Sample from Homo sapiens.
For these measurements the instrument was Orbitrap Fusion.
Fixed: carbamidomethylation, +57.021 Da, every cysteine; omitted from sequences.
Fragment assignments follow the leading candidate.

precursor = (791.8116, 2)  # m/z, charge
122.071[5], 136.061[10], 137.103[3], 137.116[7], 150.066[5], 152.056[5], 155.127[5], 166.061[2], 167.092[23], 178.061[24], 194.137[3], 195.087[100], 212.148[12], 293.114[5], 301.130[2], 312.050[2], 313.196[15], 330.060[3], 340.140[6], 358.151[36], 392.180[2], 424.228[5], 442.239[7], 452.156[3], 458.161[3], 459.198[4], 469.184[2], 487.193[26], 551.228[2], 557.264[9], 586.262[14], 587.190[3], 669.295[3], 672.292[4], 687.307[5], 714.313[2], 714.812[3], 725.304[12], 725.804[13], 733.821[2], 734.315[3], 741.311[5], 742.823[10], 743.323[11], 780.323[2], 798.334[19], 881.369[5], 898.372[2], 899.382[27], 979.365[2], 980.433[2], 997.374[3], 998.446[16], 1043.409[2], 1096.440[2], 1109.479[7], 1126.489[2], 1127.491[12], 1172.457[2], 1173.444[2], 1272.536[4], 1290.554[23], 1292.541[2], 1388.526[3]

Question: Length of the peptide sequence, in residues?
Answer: 14 residues.

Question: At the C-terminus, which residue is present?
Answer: K (lysine).

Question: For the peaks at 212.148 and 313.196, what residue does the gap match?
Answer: The match is threonine (T): gap 101.048, residue mass 101.048.

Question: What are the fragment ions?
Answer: [(155.13, "y1"), (212.15, "y2"), (313.20, "y3"), (442.24, "y4"), (557.26, "y5"), (672.29, "y6"), (1388.53, "y12"), (195.09, "b2"), (358.15, "b3"), (487.19, "b4"), (586.26, "b5"), (687.31, "b6"), (137.12, "y1-H2O"), (194.14, "y2-H2O"), (424.23, "y4-H2O"), (741.31, "y7-H3PO4"), (798.33, "y8-H3PO4"), (899.38, "y9-H3PO4"), (998.45, "y10-H3PO4"), (1127.49, "y11-H3PO4"), (1290.55, "y12-H3PO4"), (714.31, "y13-H3PO4 2+"), (340.14, "b3-H2O"), (469.18, "b4-H2O"), (669.30, "b6-H2O"), (1043.41, "b10-H3PO4"), (1172.46, "b11-H3PO4"), (167.09, "a2"), (459.20, "a4"), (742.82, "precursor-H3PO4 2+"), (293.11, "int(YE)"), (301.13, "int(HY)"), (392.18, "int(YEV)"), (714.81, "y13-H3PO4 2+ M+1"), (743.32, "precursor-H3PO4 2+ M+1"), (1173.44, "b11-H3PO4 M+1")]

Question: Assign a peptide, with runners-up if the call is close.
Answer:
* GHYEVTGS[Phospho]DDETGK[Label:13C(6)15N(2)] [99%]

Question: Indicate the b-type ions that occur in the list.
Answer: b2, b3, b4, b5 and b6.

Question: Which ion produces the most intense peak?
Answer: The peak at m/z 195.087 is b2: the first 2 residues (GH), charge 1+.

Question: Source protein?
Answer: Neuroblast differentiation-associated protein AHNAK (AHNAK, Q09666), residues 5834 to 5847.